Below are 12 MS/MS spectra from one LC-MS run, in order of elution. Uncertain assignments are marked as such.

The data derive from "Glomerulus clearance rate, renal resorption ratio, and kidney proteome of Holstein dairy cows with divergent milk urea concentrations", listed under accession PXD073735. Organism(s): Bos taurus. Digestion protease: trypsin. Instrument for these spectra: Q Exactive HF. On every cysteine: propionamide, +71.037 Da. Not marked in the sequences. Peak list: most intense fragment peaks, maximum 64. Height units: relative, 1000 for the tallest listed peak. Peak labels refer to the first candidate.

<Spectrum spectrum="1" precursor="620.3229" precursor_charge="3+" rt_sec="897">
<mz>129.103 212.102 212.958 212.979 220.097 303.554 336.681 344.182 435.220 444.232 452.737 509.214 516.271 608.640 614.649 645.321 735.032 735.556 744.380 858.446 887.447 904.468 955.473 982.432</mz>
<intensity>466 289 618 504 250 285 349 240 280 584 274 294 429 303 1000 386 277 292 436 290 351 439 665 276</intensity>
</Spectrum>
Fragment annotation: y6 at 516.27, y7 at 645.32, y8 at 744.38, y10 at 955.47, b8 at 904.47, b8++ at 452.74, y1-H2O at 129.10, b6-NH3++ at 336.68, b8-NH3 at 887.45, b8-NH3++ at 444.23, parent-NH3+++ at 614.65, int. PN at 212.10
Top hit: QGHRPLSQPNVESGPAGK - 0.90
Species: Bos taurus

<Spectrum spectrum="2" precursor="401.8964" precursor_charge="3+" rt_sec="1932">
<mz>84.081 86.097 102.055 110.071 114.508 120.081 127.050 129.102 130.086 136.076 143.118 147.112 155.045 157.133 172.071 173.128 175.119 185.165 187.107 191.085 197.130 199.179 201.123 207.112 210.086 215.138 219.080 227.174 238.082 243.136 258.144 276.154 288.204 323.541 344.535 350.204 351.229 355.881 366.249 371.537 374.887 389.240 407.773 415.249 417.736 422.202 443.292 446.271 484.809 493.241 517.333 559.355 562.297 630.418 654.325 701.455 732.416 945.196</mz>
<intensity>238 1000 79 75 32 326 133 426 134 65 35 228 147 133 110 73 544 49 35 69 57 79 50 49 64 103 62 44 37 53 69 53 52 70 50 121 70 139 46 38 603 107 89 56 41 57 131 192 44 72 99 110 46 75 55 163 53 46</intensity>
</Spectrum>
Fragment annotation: y1 at 147.11, y2 at 276.15, y3 at 389.24, y4 at 517.33, y5 at 630.42, y6 at 701.46, y6++ at 351.23, y7++ at 407.77, y8++ at 443.29, b2 at 172.07, y1-H2O at 129.10, y1-NH3 at 130.09, y2-H2O at 258.14, b2-NH3 at 155.05, imm. K-NH3 at 84.08, imm. L/I at 86.10, imm. E at 102.06
Top hit: GNM[+15.9949]ALAIKLEK - 0.99

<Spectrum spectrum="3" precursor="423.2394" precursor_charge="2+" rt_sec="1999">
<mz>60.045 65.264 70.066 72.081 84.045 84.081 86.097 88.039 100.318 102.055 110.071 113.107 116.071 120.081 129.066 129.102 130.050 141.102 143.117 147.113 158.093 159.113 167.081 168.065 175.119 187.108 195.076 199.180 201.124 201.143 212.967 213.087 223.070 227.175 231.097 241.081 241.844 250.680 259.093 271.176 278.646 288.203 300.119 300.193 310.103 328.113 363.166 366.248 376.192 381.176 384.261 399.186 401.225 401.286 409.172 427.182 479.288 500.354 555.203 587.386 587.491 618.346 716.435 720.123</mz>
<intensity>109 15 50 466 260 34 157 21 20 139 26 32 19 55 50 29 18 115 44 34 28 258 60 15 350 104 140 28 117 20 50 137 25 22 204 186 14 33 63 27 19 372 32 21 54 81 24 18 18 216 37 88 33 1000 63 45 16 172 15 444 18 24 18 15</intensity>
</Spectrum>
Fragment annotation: y1 at 175.12, y2 at 288.20, y3 at 401.29, y4 at 500.35, y4++ at 250.68, y5 at 587.39, y6 at 716.44, b2 at 259.09, y1-NH3 at 158.09, y2-NH3 at 271.18, y3-NH3 at 384.26, b2-H2O at 241.08, b3-H2O at 328.11, b4-H2O at 427.18, a1 at 102.06, a2 at 231.10, int. SV-CO at 159.11, int. SV at 187.11, int. LL-CO at 199.18, int. LL at 227.18, int. SVL at 300.19, imm. S at 60.05, imm. V at 72.08, imm. E-H2O at 84.05, imm. L/I at 86.10
Top hit: EESVLLR - 0.99
Species: Bos taurus

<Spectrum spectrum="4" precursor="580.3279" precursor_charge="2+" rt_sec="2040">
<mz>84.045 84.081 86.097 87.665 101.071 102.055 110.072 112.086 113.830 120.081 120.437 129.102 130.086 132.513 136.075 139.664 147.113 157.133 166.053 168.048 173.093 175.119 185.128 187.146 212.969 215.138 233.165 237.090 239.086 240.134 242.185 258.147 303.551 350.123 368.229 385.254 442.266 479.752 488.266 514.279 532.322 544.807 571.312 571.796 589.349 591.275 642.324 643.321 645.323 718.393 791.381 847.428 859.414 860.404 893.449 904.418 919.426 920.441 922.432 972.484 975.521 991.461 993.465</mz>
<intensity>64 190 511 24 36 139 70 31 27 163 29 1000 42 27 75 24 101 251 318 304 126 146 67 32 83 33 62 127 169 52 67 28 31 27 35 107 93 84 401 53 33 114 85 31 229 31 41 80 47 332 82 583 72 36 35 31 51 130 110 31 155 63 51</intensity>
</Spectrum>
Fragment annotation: y1 at 175.12, y3 at 385.25, y4 at 532.32, y5 at 589.35, y6 at 718.39, y7 at 847.43, y8 at 975.52, y8++ at 488.27, y9++ at 544.81, b2 at 185.13, b4 at 442.27, b5 at 571.31, y3-NH3 at 368.23, y8-NH3++ at 479.75, a2 at 157.13, int. KE-H2O at 240.13, int. LK at 242.19, int. KE at 258.15, imm. E-H2O at 84.05, imm. K-NH3 at 84.08, imm. L/I at 86.10, imm. E at 102.06, imm. R-NH3 at 112.09, imm. F at 120.08
Top hit: ALKEEGFPIR - 0.99
Species: Bos taurus

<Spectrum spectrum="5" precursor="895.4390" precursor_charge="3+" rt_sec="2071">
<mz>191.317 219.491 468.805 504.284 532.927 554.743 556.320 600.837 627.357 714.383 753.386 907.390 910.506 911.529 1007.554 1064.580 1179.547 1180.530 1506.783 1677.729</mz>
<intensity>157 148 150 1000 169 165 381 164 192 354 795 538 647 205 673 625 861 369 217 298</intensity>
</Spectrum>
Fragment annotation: y6 at 556.32, y7 at 627.36, y8 at 714.38, y10 at 910.51, y11 at 1007.55, y11++ at 504.28, y12 at 1064.58, y17++ at 753.39, b13 at 1179.55, b19 at 1677.73
Top hit: SPDSRPAGPDGAAPEGGTGPPVSAPAAAAR - 0.60

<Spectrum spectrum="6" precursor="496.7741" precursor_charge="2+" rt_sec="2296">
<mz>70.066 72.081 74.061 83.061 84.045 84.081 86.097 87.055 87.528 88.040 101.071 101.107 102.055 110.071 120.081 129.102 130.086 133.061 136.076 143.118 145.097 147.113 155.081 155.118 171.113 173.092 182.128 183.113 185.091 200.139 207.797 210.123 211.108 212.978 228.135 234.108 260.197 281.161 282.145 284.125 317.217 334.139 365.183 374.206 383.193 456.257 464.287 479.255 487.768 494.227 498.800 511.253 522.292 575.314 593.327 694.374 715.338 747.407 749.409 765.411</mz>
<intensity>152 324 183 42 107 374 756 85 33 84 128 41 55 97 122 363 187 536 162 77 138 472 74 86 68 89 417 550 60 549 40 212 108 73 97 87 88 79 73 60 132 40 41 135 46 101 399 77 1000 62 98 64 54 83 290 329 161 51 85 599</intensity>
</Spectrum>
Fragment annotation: y1 at 147.11, y2 at 260.20, y3 at 317.22, y4 at 464.29, y5 at 593.33, y6 at 694.37, y7 at 765.41, b2 at 228.14, y1-H2O at 129.10, y1-NH3 at 130.09, y5-H2O at 575.31, y7-H2O at 747.41, y7-H2O++ at 374.21, b2-H2O at 210.12, b2-NH3 at 211.11, b3-H2O at 281.16, b3-NH3 at 282.15, b4-NH3 at 383.19, b5-H2O at 511.25, b7-H2O at 715.34, a1 at 101.07, a2 at 200.14, parent-H2O++ at 487.77, int. VA-CO at 143.12, int. AT-CO at 145.10, int. AT-H2O at 155.08, int. VA at 171.11, int. AT at 173.09, int. EFG at 334.14, imm. V at 72.08, imm. T at 74.06, imm. E-H2O at 84.05, imm. K-NH3 at 84.08, imm. L/I at 86.10, imm. K at 101.11, imm. E at 102.06, imm. F at 120.08
Top hit: QVATEFGLK - 0.99

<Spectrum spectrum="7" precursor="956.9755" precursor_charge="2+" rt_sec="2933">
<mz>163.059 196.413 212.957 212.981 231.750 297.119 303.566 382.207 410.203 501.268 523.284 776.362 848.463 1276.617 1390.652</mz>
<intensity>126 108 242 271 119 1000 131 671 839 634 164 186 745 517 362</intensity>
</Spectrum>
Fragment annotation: y4 at 501.27, y7 at 848.46, y11 at 1276.62, y12 at 1390.65, b3 at 297.12, b4 at 410.20, b5 at 523.28, a4 at 382.21
Top hit: [-17.0265]-QGQIINPSEDPHLPQEK - 0.90
Species: Bos taurus

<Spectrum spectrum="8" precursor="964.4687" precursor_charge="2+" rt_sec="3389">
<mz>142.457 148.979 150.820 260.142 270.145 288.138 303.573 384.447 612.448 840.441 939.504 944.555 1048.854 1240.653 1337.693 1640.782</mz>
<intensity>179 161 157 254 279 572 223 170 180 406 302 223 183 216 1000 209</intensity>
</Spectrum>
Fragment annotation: y8 at 840.44, y9 at 939.50, y12 at 1240.65, y13 at 1337.69, y16 at 1640.78, b2 at 288.14, a2 at 260.14
Top hit: LCSESPDSVVSTTGFSIK - 0.90
Species: Bos taurus

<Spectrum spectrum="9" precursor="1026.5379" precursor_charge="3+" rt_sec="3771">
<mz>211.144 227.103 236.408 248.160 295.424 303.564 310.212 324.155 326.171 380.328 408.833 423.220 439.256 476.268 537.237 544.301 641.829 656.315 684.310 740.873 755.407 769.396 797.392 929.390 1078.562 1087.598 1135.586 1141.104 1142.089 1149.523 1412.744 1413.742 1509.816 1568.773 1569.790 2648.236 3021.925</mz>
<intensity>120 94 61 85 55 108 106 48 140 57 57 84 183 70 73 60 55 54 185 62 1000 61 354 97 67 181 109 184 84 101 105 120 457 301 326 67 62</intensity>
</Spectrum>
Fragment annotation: y2 at 248.16, y4 at 476.27, y10 at 1087.60, y10++ at 544.30, y13 at 1412.74, y14 at 1509.82, y14++ at 755.41, y23++ at 1141.10, b5 at 537.24, b6 at 684.31, b7 at 797.39, b10 at 1078.56, b11 at 1135.59, b12++ at 641.83, b16 at 1568.77, y8-NH3++ at 423.22, b15-NH3++ at 740.87, a6 at 656.32, a7 at 769.40, int. IP at 211.14, int. PE at 227.10, int. PPE at 324.16, int. PEV at 326.17, y13 isotope at 1413.74, b16 isotope at 1569.79
Top hit: LNDGHFIPALGFGTGAPPEVPKSEAVEVTK - 0.90
Species: Bos taurus

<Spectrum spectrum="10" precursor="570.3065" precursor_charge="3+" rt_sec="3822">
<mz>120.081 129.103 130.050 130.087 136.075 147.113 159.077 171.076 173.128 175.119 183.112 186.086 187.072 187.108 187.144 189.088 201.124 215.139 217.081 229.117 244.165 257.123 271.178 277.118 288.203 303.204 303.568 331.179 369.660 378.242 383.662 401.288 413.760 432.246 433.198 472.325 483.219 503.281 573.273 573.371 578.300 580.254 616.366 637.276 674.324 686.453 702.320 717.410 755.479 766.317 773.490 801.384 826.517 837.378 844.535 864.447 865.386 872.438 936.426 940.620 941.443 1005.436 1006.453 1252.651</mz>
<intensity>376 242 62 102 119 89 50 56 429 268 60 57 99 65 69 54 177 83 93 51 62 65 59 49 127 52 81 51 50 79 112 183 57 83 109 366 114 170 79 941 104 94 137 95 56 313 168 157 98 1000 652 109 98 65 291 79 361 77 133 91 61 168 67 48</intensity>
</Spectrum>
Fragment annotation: y1 at 175.12, y2 at 288.20, y3 at 401.29, y4 at 472.33, y5 at 573.37, y6 at 686.45, y7 at 773.49, y8 at 844.54, b4 at 580.25, b5 at 637.28, b6 at 766.32, b6++ at 383.66, b7 at 865.39, b7++ at 433.20, b8 at 936.43, y2-NH3 at 271.18, y7-H2O at 755.48, y7-H2O++ at 378.24, y8-H2O at 826.52, y8-H2O++ at 413.76, b6-CH4SO at 702.32, b7-CH4SO at 801.38, b9-H2O at 1005.44, int. AS at 159.08, int. SL-CO at 173.13, int. SL-H2O at 183.11, int. EG at 187.07, int. LT-CO at 187.14, int. SL at 201.12, int. LT at 215.14, int. EV at 229.12, int. FE at 277.12, imm. F at 120.08
Top hit: RM[+15.9949]FEGEVASLTAILR - 0.99
Species: Bos taurus
Looks chimeric with: ESVNAAFEM[+15.9949]TLAEGVK (3+, m/z 571.28): y1 at 147.11, b2 at 217.08, y3 at 303.20, y4 at 432.25, y5 at 503.28, y6 at 616.37, y7 at 717.41, y8 at 864.45

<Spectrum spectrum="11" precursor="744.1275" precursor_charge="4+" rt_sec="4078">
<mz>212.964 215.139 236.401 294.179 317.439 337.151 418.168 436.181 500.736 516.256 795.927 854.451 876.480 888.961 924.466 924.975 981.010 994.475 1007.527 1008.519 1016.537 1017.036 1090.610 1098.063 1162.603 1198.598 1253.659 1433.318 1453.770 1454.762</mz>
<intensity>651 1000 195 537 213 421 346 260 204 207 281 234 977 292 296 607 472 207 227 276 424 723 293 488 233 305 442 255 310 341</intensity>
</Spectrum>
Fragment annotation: y2 at 294.18, y7 at 876.48, y9 at 1090.61, y10 at 1253.66, y12 at 1453.77, y13++ at 795.93, y15++ at 888.96, y16++ at 924.47, y17++ at 981.01, y18++ at 1016.54, y19++ at 1098.06, y20++ at 1162.60, b2 at 215.14, y18-H2O++ at 1007.53, y16++ isotope at 924.98, y18++ isotope at 1017.04, y12 isotope at 1454.76
Top hit: TISGGYAEYALAADHTVYTLPEKLDFK - 0.99
Species: Bos taurus

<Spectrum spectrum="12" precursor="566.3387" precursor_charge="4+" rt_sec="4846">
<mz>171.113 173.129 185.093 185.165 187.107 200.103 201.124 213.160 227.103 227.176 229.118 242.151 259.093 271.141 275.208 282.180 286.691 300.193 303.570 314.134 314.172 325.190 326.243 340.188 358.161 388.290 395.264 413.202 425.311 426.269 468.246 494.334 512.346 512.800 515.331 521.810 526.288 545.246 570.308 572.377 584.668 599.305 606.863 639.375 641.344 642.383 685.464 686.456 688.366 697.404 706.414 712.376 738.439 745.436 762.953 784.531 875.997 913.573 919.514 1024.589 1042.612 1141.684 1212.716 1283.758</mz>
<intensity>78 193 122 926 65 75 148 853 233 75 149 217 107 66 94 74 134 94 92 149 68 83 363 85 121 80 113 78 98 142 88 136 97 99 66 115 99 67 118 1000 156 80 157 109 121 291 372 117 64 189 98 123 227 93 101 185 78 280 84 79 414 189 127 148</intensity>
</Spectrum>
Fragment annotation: y2 at 275.21, y3 at 388.29, y5 at 572.38, y5++ at 286.69, y6 at 685.46, y7 at 784.53, y8 at 913.57, y9 at 1042.61, y9++ at 521.81, y10 at 1141.68, y11 at 1212.72, y11++ at 606.86, y12 at 1283.76, y12++ at 642.38, y13++ at 706.41, y14++ at 762.95, y16++ at 876.00, y17++ at 919.51, b2 at 213.16, b3 at 326.24, b4 at 425.31, b5 at 512.35, b7 at 738.44, y9-H2O++ at 512.80, y13-H2O++ at 697.40, b5-H2O at 494.33, a2 at 185.17, int. AV at 171.11, int. SL-CO at 173.13, int. SP at 185.09, int. VS at 187.11, int. QA at 200.10, int. SL at 201.12, int. PE at 227.10, int. LL at 227.18, int. VE at 229.12, int. LQ at 242.15, int. EE at 259.09, int. QAA at 271.14, int. LVS-H2O at 282.18, int. LVS at 300.19, int. SPE at 314.13, int. PEL at 340.19, int. VEE at 358.16, int. VSPE at 413.20, int. PSLK at 426.27, int. PELQ at 468.25
Top hit: VLLVSPELQAAVEEVLPSLKK - 0.99
Species: Bos taurus